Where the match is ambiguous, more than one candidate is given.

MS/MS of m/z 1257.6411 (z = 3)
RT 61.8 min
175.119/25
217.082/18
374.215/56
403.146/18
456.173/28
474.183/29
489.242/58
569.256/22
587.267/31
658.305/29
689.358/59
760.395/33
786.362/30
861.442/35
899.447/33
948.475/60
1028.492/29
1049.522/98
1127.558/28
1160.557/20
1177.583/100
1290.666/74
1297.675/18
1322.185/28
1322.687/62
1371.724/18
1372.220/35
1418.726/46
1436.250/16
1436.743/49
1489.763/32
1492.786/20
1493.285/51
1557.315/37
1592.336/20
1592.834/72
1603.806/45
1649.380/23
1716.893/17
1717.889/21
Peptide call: SEADALAQLEVGEDVKGIDIINAQLQTSTASIDAQR via the M+1 peak, probability 0.85
Formula: C158H265N45O61; Bonds covered: 23 of 35; Source protein: Chromosome condensation protein dpy-27 (dpy-27, P48996); Protein's organism: Caenorhabditis elegans; Precursor neutral mass: 3769.901 Da (M+1 peak); Residues the ladder does not order: S1-E2, A3-D4, G12-I20, S31-I32, A34-Q35
Assigned peaks:
| m/z | ion |
|---|---|
| 175.119 | y1 |
| 217.082 | b2 |
| 374.215 | y3 |
| 403.146 | b4 |
| 456.173 | b5-H2O |
| 474.183 | b5 |
| 489.242 | y4 |
| 569.256 | b6-H2O |
| 587.267 | b6 |
| 658.305 | b7 |
| 689.358 | y6 |
| 760.395 | y7 |
| 786.362 | b8 |
| 861.442 | y8 |
| 899.447 | b9 |
| 948.475 | y9 |
| 1028.492 | b10 |
| 1049.522 | y10 |
| 1127.558 | b11 |
| 1160.557 | y11-NH3 |
| 1177.583 | y11 |
| 1290.666 | y12 |
| 1322.185 | y25^2 |
| 1322.687 | y25^2 iso1 |
| 1371.724 | y26^2 |
| 1372.220 | y26^2 iso1 |
| 1418.726 | y13 |
| 1436.250 | y27^2 |
| 1436.743 | y27^2 iso1 |
| 1489.763 | y14 |
| 1492.786 | y28^2 |
| 1493.285 | y28^2 iso1 |
| 1592.336 | y30^2 |
| 1592.834 | y30^2 iso1 |
| 1603.806 | y15 |
| 1716.893 | y16 |
| 1717.889 | y16 iso1 |

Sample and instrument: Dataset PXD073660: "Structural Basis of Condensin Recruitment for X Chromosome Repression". The sample comes from Caenorhabditis elegans. Sample details: treatment: BS3 cross-linking; dose: 0.5 mM BS3; extract: in-gel trypsin digest of cross-linked bands. Enzyme used for proteolysis: trypsin. Instrument: Orbitrap Ascend.